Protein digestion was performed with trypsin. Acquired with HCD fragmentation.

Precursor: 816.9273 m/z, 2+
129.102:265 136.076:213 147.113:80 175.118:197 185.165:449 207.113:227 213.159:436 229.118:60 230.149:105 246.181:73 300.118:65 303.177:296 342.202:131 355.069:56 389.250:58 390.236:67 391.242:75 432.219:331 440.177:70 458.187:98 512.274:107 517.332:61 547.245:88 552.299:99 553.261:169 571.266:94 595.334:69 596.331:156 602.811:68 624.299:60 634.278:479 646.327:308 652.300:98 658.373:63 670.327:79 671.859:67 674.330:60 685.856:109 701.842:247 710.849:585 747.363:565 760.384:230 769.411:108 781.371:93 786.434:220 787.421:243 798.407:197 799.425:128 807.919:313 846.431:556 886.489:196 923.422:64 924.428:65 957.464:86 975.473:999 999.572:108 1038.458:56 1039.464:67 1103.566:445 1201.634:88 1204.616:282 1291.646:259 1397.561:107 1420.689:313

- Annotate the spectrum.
  175.12 [y1 +R]; 303.18 [y2 +Q]; 432.22 [y3 +E]; 547.25 [y4 +D]; 634.28 [y5 +S]; 747.36 [y6 +L]; 846.43 [y7 +V]; 975.47 [y8 +E]; 1103.57 [y9 +K]; 1204.62 [y10 +T]; 602.81 [y10(2+)]; 1291.65 [y11 +S]; 646.33 [y11(2+)]; 1420.69 [y12 +E]; 710.85 [y12(2+)]; 760.38 [y13(2+) +V]; 213.16 [b2 +LV]; 342.20 [b3 +E]; 658.37 [b6 +STK]; 787.42 [b7 +E]; 886.49 [b8 +V]; 999.57 [b9 +L]; 1201.63 [b11 +SD]; 957.46 [y8-H2O]; 701.84 [y12-H2O(2+)]; 512.27 [b5-H2O]; 769.41 [b7-H2O]; 185.17 [a2]; 807.92 [p-H2O(2+)]; 229.12 [internal-VE]; 230.15 [internal-TK]

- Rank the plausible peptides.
  LVESTKEVLSDEQR (confidence 99%)

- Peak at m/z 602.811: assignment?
  The annotation at m/z 602.811 is y10(2+), which stands for the last 10 residues (TKEVLSDEQR), charge 2+.

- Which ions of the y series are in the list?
  y1, y2, y3, y4, y5, y6, y7, y8, y9, y10, y11, y12 and y13.

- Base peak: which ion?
  It is y8 at m/z 975.473: the last 8 residues (EVLSDEQR), charge 1+.